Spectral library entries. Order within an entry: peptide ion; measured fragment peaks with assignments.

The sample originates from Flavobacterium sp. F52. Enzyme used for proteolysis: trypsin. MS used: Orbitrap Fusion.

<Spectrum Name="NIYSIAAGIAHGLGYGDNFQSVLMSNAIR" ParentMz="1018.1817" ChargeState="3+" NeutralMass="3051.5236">
<mz>228.135 345.155 346.176 364.190 391.197 393.139 458.299 460.218 478.225 488.213 499.280 506.266 520.345 552.275 556.274 558.259 559.802 560.311 561.324 564.308 573.300 575.284 591.309 622.251 641.337 644.339 645.321 662.347 667.659 670.363 671.408 683.330 688.437 691.351 699.358 706.448 715.365 734.385 742.446 804.438 806.451 807.450 829.481 835.487 858.416 858.907 878.394 880.434 886.425 886.933 893.978 894.437 903.501 915.007 937.135 945.157 949.494 953.971 963.034 968.468 975.468 990.537 1000.516 1007.169 1008.977 1010.497 1010.531 1010.562 1011.487 1012.168 1012.840 1019.961 1020.480 1023.513 1025.506 1031.995 1032.519 1033.510 1057.990 1059.002 1067.006 1075.520 1075.525 1099.016 1103.561 1116.547 1152.066 1160.572 1181.589 1196.099 1196.598 1197.132 1231.617 1288.158 1323.673 1331.667 1407.205 1413.194 1413.700 1431.777</mz>
<RelativeIntensity>2022 921 1747 1348 5472 2077 5860 3149 3384 949 908 1637 4334 1156 1004 1183 1348 9130 2063 1252 8117 976 2228 2806 1348 3040 1485 2104 990 949 1747 1128 880 6339 1114 1719 880 2118 1045 10000 976 1156 1898 1156 1032 1004 1018 976 2420 5639 880 2214 1774 2889 1156 1169 1225 1279 4636 2214 1279 7056 894 1623 1445 1527 1554 2009 963 1980 5282 1100 2847 1815 1045 1527 936 1059 908 1059 1705 3370 3219 894 976 1210 894 4623 1815 1059 4058 1128 6081 3783 1114 1279 1059 2118 4952 1128</RelativeIntensity>
<ion>"b2+" "" "y6++" "" "b3+" "internal-GYGD" "" "b4-H2O+" "b4+" "" "" "" "" "" "" "" "y10++" "y5+" "" "" "b5-H2O+" "" "b5+" "" "" "b6-H2O+" "b6-NH3+" "b6+" "" "" "" "" "" "y6+" "" "" "b7-H2O+" "" "" "y7+" "" "" "" "" "" "" "" "" "y16++" "" "" "b18++" "b9+" "" "" "" "" "" "" "" "" "y9+" "" "" "" "" "" "" "" "precursor-H2O+++" "" "" "" "" "" "b20++" "" "" "" "" "b21-NH3++" "b21++" "y20++" "" "" "b22-NH3++" "y22-NH3++" "y22++" "b23++" "y23++" "" "" "y24++" "y25++" "" "y26++" "" "y27++" "y27++ 13C" ""</ion>
</Spectrum>
Reliability: 0.99

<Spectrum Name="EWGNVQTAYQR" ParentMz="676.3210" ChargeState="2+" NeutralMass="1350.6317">
<mz>226.119 270.123 271.138 280.103 288.132 289.129 298.119 303.187 316.129 355.143 359.158 373.143 375.692 382.171 388.704 401.233 418.266 419.683 424.158 425.169 441.188 442.215 449.211 457.214 459.195 466.239 469.183 470.165 487.194 497.253 502.738 510.748 523.225 532.732 537.274 542.239 552.260 553.302 558.270 559.252 562.285 568.250 583.755 586.263 597.281 603.281 610.681 611.801 612.289 613.788 617.779 618.266 623.769 632.280 637.789 638.322 645.331 646.297 650.296 654.810 655.323 655.774 658.292 658.797 658.806 661.649 667.290 667.318 667.780 668.303 671.308 678.328 678.365 697.284 701.848 702.358 714.323 722.872 742.876 749.357 763.306 765.879 766.382 776.358 776.399 780.331 799.364 803.410 821.433 840.946 847.444 865.450 875.430 879.938 962.465 979.495 980.496 1019.490 1020.407 1036.513</mz>
<RelativeIntensity>266 532 410 352 624 335 809 670 555 578 266 433 358 295 399 318 300 260 999 844 1393 295 375 393 266 1537 1825 601 416 358 306 555 607 283 2051 375 300 289 647 670 809 3979 260 635 318 1733 381 1190 300 266 491 289 266 335 312 6914 289 277 959 399 289 399 462 699 815 300 861 1670 451 456 433 762 1976 306 393 289 607 335 381 1097 318 266 10000 635 416 583 271 266 289 306 295 3247 347 312 734 792 792 312 318 4507</RelativeIntensity>
<ion>"" "" "internal-GNV" "" "a2+" "" "b2-H2O+" "" "b2+" "b3-H2O+" "" "" "" "" "" "" "" "" "" "" "" "" "y3-NH3+" "" "a4+" "y3+" "b4-H2O+" "b4-NH3+" "b4+" "" "" "" "" "" "y4+" "" "" "" "a5+" "" "" "b5-H2O+" "" "b5+" "" "y10-NH3++" "" "y10++" "" "" "" "" "" "" "" "y5+" "" "" "" "" "" "" "" "" "" "" "" "precursor-H2O++" "" "" "" "" "" "b6-NH3+" "" "" "b6+" "" "" "y6-NH3+" "" "" "y6+" "" "" "" "" "" "" "" "y7-H2O+" "y7+" "" "" "y8-NH3+" "y8+" "y8+ 13C" "y9-NH3+" "" "y9+"</ion>
</Spectrum>
Reliability: 0.99